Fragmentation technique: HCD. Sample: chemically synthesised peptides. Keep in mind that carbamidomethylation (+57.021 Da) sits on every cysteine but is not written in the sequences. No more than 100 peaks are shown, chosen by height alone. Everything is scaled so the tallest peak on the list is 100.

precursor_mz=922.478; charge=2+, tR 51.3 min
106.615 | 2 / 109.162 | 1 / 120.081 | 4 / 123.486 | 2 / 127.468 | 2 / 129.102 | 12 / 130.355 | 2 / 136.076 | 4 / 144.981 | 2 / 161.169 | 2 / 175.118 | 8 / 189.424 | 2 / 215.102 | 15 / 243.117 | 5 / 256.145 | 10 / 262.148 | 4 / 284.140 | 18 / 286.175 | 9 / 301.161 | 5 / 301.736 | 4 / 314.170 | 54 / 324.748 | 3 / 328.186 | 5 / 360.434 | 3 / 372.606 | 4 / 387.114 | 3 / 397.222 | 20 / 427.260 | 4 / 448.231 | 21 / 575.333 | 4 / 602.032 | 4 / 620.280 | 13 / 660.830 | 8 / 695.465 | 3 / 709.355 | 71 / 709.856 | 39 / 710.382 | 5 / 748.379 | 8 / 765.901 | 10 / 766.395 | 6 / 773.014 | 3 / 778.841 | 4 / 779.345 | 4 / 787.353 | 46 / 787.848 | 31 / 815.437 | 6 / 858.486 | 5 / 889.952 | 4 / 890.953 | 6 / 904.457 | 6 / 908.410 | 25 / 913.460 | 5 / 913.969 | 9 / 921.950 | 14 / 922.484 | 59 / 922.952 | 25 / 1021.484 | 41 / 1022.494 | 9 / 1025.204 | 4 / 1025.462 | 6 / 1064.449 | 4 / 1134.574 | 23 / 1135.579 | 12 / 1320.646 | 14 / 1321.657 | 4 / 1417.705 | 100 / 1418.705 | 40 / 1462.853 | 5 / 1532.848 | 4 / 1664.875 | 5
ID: VDVLPWIICKGDWSR
Probability correct: 99%
Modifications: only the fixed ones; Molecular formula: C85H130N22O22S; Calculated monoisotopic mass: 1842.9451 Da; Intensity explained: 72%; Bonds covered: 12 of 14
Fragment ions:
ion	m/z
y1+	175.12
y2+	262.15
y3+	448.23
y5+	620.28
y6+	748.38
y7+	908.41
y8+	1021.48
y9+	1134.57
y10+	1320.65
y10++	660.83
y11+	1417.71
y11++	709.36
y12++	765.90
y13++	815.44
b2+	215.10
b3+	314.17
b4+	427.26
b6+	710.38
a3+	286.18
parent-H2O++	913.46
parent-NH3++	913.97
parent++	922.48
int(PW-CO)	256.15
int(PW)	284.14
int(DVL)	328.19
int(LPW)	397.22
y11++ M+1	709.86
y8+ M+1	1022.49
y9+ M+1	1135.58
y10+ M+1	1321.66
y11+ M+1	1418.71